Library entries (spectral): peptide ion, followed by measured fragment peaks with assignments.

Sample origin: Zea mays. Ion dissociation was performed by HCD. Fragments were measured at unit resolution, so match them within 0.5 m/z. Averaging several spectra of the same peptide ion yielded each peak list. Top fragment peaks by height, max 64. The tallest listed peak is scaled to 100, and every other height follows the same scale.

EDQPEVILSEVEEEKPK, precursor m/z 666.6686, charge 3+
129.41 : 36
135.93 : 9
147.10 : 14 y1+
181.10 : 21
183.15 : 10
185.20 : 10
199.14 : 38
201.14 : 15
209.05 : 15
217.17 : 11 a2+
221.21 : 8
226.18 : 16 y2-H2O+
227.15 : 100 b2-H2O+
228.17 : 10
229.18 : 15
240.15 : 10
244.19 : 64 y2+
245.13 : 11
310.16 : 9
326.22 : 59
327.19 : 12
338.17 : 14
355.20 : 22 b3-H2O+
372.30 : 13 y3+
373.22 : 11
409.30 : 9
411.30 : 14
429.53 : 9
437.27 : 9
439.31 : 27
440.34 : 9
501.35 : 13 y4+
524.38 : 16
537.99 : 15 y9++
542.58 : 14
552.44 : 13
564.32 : 8
579.58 : 9
581.02 : 10
594.61 : 21 y10++
630.43 : 20 y5+
631.37 : 8 y5+ iso1
651.05 : 19 y11++
657.98 : 9
700.61 : 19 y12++
723.50 : 8
741.44 : 9 y6-H2O+
759.48 : 39 y6+
760.51 : 10 y6+ iso1
765.27 : 11 y13++
813.72 : 80 y14++
814.59 : 13
858.58 : 27 y7+
859.59 : 12 y7+ iso1
868.74 : 13
987.61 : 18 y8+
988.64 : 9 y8+ iso1
1074.60 : 61 y9+
1075.63 : 28 y9+ iso1
1187.70 : 47 y10+
1188.67 : 24 y10+ iso1
1300.74 : 22 y11+
1301.75 : 12 y11+ iso1
1399.83 : 11 y12+
Estimated confidence: 99%